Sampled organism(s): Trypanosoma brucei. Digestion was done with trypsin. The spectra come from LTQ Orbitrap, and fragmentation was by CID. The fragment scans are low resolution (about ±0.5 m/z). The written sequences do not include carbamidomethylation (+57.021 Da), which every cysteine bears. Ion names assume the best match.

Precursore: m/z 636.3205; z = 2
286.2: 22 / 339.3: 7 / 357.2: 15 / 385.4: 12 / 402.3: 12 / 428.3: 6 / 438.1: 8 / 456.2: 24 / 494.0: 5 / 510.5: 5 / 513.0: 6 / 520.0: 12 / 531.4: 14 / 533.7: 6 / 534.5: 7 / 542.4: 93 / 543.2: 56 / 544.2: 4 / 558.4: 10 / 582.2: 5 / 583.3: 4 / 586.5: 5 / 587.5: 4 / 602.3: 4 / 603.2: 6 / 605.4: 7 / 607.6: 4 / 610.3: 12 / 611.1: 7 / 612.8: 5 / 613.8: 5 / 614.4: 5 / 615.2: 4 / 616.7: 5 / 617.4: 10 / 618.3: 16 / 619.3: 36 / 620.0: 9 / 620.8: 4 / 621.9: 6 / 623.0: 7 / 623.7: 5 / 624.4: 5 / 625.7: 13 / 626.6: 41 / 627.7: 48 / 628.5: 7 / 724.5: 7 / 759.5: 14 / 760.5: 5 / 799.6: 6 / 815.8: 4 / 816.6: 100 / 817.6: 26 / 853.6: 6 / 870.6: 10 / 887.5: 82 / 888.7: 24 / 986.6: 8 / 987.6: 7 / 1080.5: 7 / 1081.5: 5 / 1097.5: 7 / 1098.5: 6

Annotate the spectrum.
y3 +NLR (402.3) | y4 +E (531.4) | y6 +NN (759.5) | y7 +G (816.6) | y8 +A (887.5) | y9 +V (986.6) | y9^2+ (494.0) | y10^2+ +E (558.4) | b3 +VGE (286.2) | b4 +V (385.4) | b5 +A (456.2) | b9 (870.6) | y7-NH3 (799.6) | b7-NH3 (610.3) | b8-NH3 (724.5) | b9-NH3 (853.6) | a4 (357.2) | p-H2O^2+ (627.7) | y6 13C (760.5) | y7 13C (817.6) | y8 13C (888.7)

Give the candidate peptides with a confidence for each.
VGEVAGNNENLR
Confidence: 99%